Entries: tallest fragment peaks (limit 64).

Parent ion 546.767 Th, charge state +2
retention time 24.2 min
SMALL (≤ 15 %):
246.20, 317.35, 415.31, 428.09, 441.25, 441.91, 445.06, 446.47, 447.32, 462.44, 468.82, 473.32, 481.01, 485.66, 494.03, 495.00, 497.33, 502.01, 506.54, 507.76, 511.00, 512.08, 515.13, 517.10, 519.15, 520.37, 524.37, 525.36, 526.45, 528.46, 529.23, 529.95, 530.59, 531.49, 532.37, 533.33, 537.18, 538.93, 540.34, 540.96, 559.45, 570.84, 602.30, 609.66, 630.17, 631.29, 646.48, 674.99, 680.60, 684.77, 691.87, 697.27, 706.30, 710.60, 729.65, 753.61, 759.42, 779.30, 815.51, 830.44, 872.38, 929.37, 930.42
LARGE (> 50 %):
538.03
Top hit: QEEM(+15.99)LEAVK - confident, 98%
Mods: oxidation on M4; Chemical formula: C45H77N11O18S; Monoisotopic mass: 1091.5169 Da; Explained intensity: 40%; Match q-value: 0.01; Protein match: Carbon monoxide dehydrogenase (acsE, A0A0U3EME7); Protein's organism: Eubacterium limosum; Neutral mass: 1091.519 Da
Assignments: [(317.35, "y3"), (446.47, "y4"), (538.03, "p-H2O^2+"), (559.45, "y5"), (830.44, "b7-NH3")]

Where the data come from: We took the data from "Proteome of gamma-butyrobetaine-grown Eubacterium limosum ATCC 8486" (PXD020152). Material from Eubacterium limosum was analysed. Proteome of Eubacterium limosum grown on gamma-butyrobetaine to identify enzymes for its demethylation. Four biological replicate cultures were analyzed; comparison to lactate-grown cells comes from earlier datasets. Enzyme: trypsin. Spectra were acquired on Orbitrap Fusion. The fragment scans are low resolution (about ±0.5 m/z).